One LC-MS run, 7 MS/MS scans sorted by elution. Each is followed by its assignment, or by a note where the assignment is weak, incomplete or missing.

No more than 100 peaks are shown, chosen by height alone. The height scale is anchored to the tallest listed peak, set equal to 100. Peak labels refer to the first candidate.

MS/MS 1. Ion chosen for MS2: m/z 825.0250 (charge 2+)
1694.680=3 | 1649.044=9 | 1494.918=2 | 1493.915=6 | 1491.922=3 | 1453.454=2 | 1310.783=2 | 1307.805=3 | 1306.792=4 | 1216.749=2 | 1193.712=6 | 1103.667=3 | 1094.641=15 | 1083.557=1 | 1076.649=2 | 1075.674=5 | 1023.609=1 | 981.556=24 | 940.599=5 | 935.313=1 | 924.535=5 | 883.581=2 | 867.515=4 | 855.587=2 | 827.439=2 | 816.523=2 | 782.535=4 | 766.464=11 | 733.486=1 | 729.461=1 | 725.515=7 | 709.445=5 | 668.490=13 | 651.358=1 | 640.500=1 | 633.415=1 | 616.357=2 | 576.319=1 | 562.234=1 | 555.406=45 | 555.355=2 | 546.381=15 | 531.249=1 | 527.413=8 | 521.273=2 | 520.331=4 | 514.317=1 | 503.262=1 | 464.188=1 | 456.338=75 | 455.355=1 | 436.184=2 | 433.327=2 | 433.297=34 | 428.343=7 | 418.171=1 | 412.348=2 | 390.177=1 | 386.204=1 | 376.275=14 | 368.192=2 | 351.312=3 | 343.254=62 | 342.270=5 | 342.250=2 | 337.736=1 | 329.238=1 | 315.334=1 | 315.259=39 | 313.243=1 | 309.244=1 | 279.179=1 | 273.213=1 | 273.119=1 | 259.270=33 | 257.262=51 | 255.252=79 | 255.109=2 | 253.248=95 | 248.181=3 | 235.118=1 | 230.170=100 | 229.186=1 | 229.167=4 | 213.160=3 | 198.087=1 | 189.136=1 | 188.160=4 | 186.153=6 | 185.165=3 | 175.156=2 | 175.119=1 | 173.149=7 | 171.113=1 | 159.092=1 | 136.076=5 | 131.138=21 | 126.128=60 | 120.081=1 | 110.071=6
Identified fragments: y1 376.275, y2 433.297, y3 546.381, y4 709.445, y5 766.464, y6 867.515, y7 924.535, y8 981.556, y9 1094.641, y10 1193.712, y11 1306.792, b1 343.254, b2 456.338, b3 555.406, b4 668.490, b5 725.515, b6 782.535, b7 883.581, b8 940.599, b9 1103.667, b10 1216.749, a1 315.259, a2 428.343, a3 527.413, a4 640.500, a7 855.587, a9 1075.674, precursor 1649.044, internal-LG 171.113, internal-LV-CO 185.165, internal-LV 213.160, internal-GGTG 273.119, Imm-Y 136.076, tag ion 230.170, tag reporter 126.128, tag reporter 131.138, y11 iso1 1307.805
Candidates:
#1 (+229.16)-ILVLGGTGYLGK(+229.16) | 99%

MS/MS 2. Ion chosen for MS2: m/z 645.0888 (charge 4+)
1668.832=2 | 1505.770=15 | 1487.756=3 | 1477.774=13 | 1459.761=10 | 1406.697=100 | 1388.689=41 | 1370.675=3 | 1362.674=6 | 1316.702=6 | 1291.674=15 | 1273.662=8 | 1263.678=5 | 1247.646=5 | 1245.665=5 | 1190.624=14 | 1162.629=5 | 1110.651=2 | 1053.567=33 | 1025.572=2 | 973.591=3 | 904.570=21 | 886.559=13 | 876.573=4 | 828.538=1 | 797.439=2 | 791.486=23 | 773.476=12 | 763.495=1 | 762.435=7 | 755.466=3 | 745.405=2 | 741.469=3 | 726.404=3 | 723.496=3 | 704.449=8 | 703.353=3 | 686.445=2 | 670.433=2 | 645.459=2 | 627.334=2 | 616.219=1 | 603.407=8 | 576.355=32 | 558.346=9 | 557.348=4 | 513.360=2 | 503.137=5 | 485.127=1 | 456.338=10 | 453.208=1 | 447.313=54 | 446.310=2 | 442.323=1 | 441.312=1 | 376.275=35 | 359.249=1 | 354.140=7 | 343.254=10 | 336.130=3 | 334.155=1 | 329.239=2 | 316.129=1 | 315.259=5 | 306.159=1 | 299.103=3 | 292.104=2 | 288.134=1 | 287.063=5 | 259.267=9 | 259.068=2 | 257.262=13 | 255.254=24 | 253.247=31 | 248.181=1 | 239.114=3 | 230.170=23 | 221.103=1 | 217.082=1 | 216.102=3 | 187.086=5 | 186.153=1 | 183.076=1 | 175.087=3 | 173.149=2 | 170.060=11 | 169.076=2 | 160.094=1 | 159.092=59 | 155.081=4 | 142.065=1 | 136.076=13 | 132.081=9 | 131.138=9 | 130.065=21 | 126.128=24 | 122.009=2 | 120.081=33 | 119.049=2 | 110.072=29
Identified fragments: y1 376.275, y2 447.313, y3 576.355, y4 762.435, b1 343.254, b2 456.338, b3 603.407, b4 704.449, b5 791.486, b6 904.570, b7 1053.567, b8 1190.624, b9 1291.674, b10 1406.697, b11 1505.770, b12 1668.832, y1-NH3 359.249, y3-H2O 558.346, y4-NH3 745.405, y9-NH3 1370.675, b4-H2O 686.445, b5-H2O 773.476, b6-H2O 886.559, b9-H2O 1273.662, b10-H2O 1388.689, b11-H2O 1487.756, a1 315.259, a5 763.495, a6 876.573, a7 1025.572, a8 1162.629, a9 1263.678, a11 1477.774, internal-TD 217.082, internal-HT-H2O 221.103, internal-HT 239.114, internal-C[+45.9877]H-CO 259.068, internal-C[+45.9877]H 287.063, internal-WE-CO 288.134, internal-FW-CO 306.159, internal-WE 316.129, internal-FW 334.155, internal-HTD-H2O 336.130, internal-HTD 354.140, internal-HTDV 453.208, internal-C[+45.9877]HTD 503.137, Imm-H 110.072, Imm-F 120.081, Imm-Y 136.076, Imm-W 159.092, tag ion 230.170, tag reporter 126.128, tag reporter 131.138, Imm-W iso1 160.094
Candidates:
#1 [+229.1629]-ILFTSLC[+45.9877]HTDVYFWEAK[+229.1629] | 90%

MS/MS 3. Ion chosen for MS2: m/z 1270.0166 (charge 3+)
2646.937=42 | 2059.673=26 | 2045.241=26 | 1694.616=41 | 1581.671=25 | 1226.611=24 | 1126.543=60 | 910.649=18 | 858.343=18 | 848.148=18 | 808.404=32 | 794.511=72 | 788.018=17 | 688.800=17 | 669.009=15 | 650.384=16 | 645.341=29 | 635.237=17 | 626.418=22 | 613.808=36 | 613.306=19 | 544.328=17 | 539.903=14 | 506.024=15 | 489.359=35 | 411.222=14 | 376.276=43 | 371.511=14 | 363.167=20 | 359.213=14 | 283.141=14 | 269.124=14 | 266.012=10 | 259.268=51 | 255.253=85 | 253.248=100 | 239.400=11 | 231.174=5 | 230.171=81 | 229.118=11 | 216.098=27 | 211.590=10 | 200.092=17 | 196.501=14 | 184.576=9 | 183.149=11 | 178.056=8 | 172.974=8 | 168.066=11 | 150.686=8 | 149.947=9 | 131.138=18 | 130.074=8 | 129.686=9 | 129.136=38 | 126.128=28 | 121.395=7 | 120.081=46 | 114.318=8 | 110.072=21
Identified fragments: y1 376.276, y2 489.359, y3 626.418, y5 794.511, b1 359.213, b4 645.341, b5 808.404, b8 1126.543, internal-SQF 363.167, Imm-H 110.072, Imm-F 120.081, tag ion 230.171, tag reporter 126.128, tag reporter 129.136, tag reporter 131.138, tag ion iso1 231.174
Candidates:
#1 (+229.16)-EASQYFGNVLSQFVTNLASATDITNLPAHLK(+229.16) | 90%

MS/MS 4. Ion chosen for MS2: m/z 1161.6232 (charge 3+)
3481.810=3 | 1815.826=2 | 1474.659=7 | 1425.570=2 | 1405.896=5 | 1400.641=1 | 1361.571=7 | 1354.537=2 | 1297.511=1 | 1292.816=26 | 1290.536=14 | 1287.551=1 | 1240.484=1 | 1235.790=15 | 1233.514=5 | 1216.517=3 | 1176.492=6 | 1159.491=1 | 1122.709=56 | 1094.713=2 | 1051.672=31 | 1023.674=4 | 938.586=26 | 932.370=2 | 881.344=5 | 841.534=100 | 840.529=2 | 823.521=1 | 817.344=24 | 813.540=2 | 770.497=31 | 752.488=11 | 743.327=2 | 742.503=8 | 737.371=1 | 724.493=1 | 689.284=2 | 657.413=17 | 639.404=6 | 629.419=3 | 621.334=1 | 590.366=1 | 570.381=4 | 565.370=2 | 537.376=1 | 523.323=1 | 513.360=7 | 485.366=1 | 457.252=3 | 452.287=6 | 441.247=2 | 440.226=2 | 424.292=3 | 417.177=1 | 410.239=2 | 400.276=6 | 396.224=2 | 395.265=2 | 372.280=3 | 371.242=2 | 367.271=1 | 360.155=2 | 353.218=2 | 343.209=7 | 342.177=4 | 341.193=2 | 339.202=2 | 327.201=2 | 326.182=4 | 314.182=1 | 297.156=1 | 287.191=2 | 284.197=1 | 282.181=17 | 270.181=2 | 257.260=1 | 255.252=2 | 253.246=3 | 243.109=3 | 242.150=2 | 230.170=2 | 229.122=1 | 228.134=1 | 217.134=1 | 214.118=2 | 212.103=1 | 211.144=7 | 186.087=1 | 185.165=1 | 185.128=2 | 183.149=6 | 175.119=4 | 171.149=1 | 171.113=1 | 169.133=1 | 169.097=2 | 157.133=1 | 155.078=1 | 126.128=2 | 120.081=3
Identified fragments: y1 175.119, y3 343.209, y4 457.252, y8 881.344, y11 1240.484, y12 1297.511, y13 1354.537, y14 1425.570, b1 287.191, b2 400.276, b3 513.360, b4 570.381, b5 657.413, b6 770.497, b7 841.534, b8 938.586, b9 1051.672, b10 1122.709, b11 1235.790, b12 1292.816, b13 1405.896, y3-NH3 326.182, y4-NH3 440.226, y6-CH4SO 689.284, y8-CH4SO 817.344, y9-CH4SO 932.370, y11-CH4SO 1176.492, y12-CH4SO 1233.514, y13-CH4SO 1290.536, y14-CH4SO 1361.571, y15-CH4SO 1474.659, y19-CH4SO 1815.826, b5-H2O 639.404, b6-H2O 752.488, b7-H2O 823.521, a2 372.280, a3 485.366, a5 629.419, a6 742.503, a7 813.540, a9 1023.674, a10 1094.713, internal-IA-CO 157.133, internal-AP 169.097, internal-IG 171.113, internal-PL-CO 183.149, internal-IA 185.128, internal-AN 186.087, internal-PL 211.144, internal-NP 212.103, internal-NV 214.118, internal-VGA 228.134, internal-AIG 242.150, internal-GAN 243.109, internal-GLV 270.181, internal-IAP 282.181, internal-IIG 284.197, internal-NVL 327.201, internal-VGAN 342.177, internal-APLA 353.218, internal-PFD 360.155, internal-IAPL 395.265, internal-GPFD 417.177, internal-PLAIG 452.287, internal-PLAIGL 565.370, Imm-F 120.081, tag ion 230.170, tag reporter 126.128
Candidates:
#1 [+229.1629]-GIIGSIAPLAIGLVVGANVLAGGPFDGAC[+45.9877]M[+15.9949]NPAR | 90%

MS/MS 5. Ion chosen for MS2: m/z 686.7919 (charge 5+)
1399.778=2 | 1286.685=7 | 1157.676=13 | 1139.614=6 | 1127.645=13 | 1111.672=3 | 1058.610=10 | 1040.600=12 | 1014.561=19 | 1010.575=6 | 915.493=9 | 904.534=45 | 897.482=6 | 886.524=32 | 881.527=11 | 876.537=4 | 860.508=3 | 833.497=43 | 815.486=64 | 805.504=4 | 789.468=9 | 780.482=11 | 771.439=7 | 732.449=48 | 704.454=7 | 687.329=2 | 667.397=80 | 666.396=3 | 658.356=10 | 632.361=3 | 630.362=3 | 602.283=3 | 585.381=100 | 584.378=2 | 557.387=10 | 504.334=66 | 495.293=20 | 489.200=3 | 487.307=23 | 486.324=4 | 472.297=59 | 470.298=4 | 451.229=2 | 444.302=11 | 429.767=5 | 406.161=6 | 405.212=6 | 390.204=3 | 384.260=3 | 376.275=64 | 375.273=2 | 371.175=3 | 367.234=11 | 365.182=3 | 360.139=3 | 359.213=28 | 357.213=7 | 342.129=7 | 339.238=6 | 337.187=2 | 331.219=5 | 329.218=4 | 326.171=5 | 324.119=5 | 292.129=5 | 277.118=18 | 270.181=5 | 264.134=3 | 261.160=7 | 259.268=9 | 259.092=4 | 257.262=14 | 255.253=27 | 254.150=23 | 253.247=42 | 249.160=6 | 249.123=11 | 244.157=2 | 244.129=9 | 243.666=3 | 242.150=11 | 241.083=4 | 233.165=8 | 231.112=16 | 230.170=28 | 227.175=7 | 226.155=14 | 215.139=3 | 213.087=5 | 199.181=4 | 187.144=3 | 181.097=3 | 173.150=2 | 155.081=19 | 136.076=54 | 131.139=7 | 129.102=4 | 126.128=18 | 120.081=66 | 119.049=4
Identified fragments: y1 376.275, y2 504.334, y3 667.397, y4 780.482, y5 881.527, y6 1010.575, y7 1139.614, y8 1286.685, y9 1399.778, b1 359.213, b2 472.297, b3 585.381, b4 732.449, b5 833.497, b6 904.534, b8 1058.610, b9 1157.676, y2-H2O 486.324, y2-NH3 487.307, y2-NH3^2+ 244.157, b5-H2O 815.486, b6-H2O 886.524, b8-H2O 1040.600, a1 331.219, a2 444.302, a3 557.387, a4 704.454, a5 805.504, a6 876.537, internal-PG 155.081, internal-TL-CO 187.144, internal-LL-CO 199.181, internal-TL 215.139, internal-LL 227.175, internal-FT-H2O 231.112, internal-LF-CO 233.165, internal-EE-H2O 241.083, internal-LQ 242.150, internal-SGV 244.129, internal-FT 249.123, internal-PGV 254.150, internal-EE 259.092, internal-LF 261.160, internal-QY-CO 264.134, internal-GVL 270.181, internal-FE 277.118, internal-QY 292.129, internal-EET-H2O 342.129, internal-LSGV 357.213, internal-EET 360.139, internal-PGVL 367.234, internal-LFE 390.204, internal-LQY 405.212, internal-FEE 406.161, internal-PGVLQ 495.293, internal-PGVLQY 658.356, Imm-F 120.081, Imm-Y 136.076, tag ion 230.170, tag reporter 126.128, tag reporter 131.139
Candidates:
#1 (+229.16)-ELLFTAPGVLQYLSGVILFEETLYQK(+229.16) | 99%

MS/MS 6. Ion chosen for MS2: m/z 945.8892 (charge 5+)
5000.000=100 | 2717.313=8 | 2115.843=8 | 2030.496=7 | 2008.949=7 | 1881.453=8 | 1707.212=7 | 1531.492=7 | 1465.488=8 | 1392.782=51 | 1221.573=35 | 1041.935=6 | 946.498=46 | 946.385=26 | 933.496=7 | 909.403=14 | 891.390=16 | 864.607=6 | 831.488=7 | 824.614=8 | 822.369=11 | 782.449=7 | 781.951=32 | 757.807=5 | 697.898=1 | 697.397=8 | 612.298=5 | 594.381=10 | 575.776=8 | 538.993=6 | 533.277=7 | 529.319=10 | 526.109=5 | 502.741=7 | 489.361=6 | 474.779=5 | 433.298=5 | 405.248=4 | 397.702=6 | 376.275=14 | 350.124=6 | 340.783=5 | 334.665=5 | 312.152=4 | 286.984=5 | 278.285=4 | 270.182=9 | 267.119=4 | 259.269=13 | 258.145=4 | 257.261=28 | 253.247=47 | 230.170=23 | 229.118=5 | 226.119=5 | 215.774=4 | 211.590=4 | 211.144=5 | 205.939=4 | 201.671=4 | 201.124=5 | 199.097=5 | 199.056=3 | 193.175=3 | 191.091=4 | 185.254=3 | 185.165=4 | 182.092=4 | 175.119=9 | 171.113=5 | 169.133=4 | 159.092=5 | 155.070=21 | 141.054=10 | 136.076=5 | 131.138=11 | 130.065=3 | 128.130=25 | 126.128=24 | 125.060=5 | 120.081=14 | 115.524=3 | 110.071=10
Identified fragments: y1 376.275, y3 594.381, y8 1392.782, y10^2+ 781.951, y11^2+ 831.488, b3 529.319, b6 822.369, b7 909.403, b10 1221.573, b7-H2O 891.390, internal-GSI 258.145, internal-VAV 270.182, Imm-H 110.071, Imm-F 120.081, Imm-W 159.092, tag ion 230.170, tag reporter 126.128, tag reporter 128.130, tag reporter 131.138, y10^2+ iso1 782.449
Candidates:
#1 [+229.1629]-AVEC[+45.9877]SGSIQAIISAFEC[+45.9877]VHDGWGVAVLVGIPNK[+229.1629]DDAFK[+229.1629] | 60%

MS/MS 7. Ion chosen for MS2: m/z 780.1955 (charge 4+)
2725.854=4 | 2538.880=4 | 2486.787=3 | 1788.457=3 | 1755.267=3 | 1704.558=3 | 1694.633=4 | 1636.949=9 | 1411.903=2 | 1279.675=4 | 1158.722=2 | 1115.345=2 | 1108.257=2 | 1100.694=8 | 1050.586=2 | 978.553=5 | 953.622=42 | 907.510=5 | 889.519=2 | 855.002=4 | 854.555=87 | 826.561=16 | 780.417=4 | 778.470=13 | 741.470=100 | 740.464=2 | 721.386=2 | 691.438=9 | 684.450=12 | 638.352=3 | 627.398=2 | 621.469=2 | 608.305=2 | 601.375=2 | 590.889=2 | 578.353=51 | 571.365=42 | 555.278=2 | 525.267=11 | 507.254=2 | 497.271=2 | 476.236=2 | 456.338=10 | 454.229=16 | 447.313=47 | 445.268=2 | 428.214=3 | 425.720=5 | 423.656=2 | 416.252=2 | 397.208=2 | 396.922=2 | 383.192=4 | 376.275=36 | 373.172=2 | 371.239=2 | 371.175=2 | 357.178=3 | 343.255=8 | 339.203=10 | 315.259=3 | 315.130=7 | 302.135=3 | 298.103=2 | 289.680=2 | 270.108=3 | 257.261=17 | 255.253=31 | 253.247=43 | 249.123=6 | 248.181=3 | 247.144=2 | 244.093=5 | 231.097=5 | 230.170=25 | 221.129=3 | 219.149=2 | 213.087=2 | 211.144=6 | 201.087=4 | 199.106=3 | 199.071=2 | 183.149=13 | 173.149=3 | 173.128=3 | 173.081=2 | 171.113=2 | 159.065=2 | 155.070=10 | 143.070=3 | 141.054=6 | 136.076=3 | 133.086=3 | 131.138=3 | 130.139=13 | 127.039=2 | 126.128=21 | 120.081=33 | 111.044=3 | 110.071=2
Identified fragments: y1 376.275, y2 447.313, y3 578.353, y3^2+ 289.680, y4 691.438, y5 778.470, y6 907.510, y7 978.553, y10 1279.675, b1 343.255, b2 456.338, b3 571.365, b4 684.450, b5 741.470, b6 854.555, b7 953.622, b8 1100.694, b13-H2O 1636.949, a1 315.259, a6 826.561, internal-LG 171.113, internal-PI-CO 183.149, internal-TP 199.106, internal-EA 201.087, internal-PI 211.144, internal-TE-H2O 213.087, internal-VF-CO 219.149, internal-FT-CO 221.129, internal-TE 231.097, internal-QD 244.093, internal-VF 247.144, internal-FT 249.123, internal-TEA 302.135, internal-QDA 315.130, internal-PIQ 339.203, internal-IQD 357.178, internal-TEAA 373.172, internal-IQDA 428.214, internal-PIQD 454.229, internal-PIQDA 525.267, internal-PIQDAI 638.352, Imm-F 120.081, tag ion 230.170, tag reporter 126.128, tag reporter 130.139, tag reporter 131.138
Candidates:
#1 (+229.16)-LIDLGLVFTPIQDAITEAAESLMAK(+229.16) | 99%

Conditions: In terms of species, the sample is from Lathyrus oleraceus subsp. oleraceus. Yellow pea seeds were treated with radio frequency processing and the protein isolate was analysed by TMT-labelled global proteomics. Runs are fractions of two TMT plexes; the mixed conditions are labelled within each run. Sample details: material: seed protein isolate. The peptides result from digestion with trypsin. Instrument = Q Exactive.